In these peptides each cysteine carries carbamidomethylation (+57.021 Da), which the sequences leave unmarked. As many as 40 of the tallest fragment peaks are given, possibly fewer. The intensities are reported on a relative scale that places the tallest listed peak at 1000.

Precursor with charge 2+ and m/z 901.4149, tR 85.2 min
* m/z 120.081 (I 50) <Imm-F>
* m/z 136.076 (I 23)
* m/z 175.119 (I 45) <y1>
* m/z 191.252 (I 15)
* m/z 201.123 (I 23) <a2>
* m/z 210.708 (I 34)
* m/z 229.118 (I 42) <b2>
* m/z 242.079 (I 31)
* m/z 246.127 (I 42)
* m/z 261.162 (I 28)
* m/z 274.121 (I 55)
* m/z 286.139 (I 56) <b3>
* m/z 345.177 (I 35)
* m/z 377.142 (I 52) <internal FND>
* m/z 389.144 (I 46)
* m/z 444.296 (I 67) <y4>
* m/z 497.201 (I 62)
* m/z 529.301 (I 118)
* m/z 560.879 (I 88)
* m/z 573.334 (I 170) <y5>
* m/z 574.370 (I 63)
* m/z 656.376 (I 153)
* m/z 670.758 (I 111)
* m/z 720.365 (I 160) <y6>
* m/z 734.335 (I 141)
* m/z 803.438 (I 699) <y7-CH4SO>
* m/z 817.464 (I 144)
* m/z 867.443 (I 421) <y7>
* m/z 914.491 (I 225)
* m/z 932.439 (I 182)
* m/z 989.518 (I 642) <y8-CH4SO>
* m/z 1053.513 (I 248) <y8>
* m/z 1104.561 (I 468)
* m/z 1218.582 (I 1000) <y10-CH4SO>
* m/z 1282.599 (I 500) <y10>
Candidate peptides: {"IDGSFNDWFM[+15.9949]EAVVR": "99%"}
Chemical formula: C81H116N20O25S
Calculated mass: 1800.8141 Da
Error: +0.6 ppm
Explained intensity: 67%
Backbone bonds with an ion: 9 of 14
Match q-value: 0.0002
Protein match: Cytochrome b6-f complex subunit petO, chloroplastic (PETO, Q9LLC6)
Protein positions: 136-150
Species: Chlamydomonas reinhardtii
Order not fixed by the main ion series: I1-D2, S4-F5, N6-D7, A12-V14

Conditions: Derived from Chlamydomonas reinhardtii. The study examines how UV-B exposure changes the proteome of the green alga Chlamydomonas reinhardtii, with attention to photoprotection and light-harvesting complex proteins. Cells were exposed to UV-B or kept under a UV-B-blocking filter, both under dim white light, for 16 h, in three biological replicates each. Sample conditions: material: cells, membrane-enriched pellet; treatment: UV-B; time: 16 h; medium: High Salt Medium. Peptides were produced with trypsin as the protease. Instrument used: Q Exactive HF.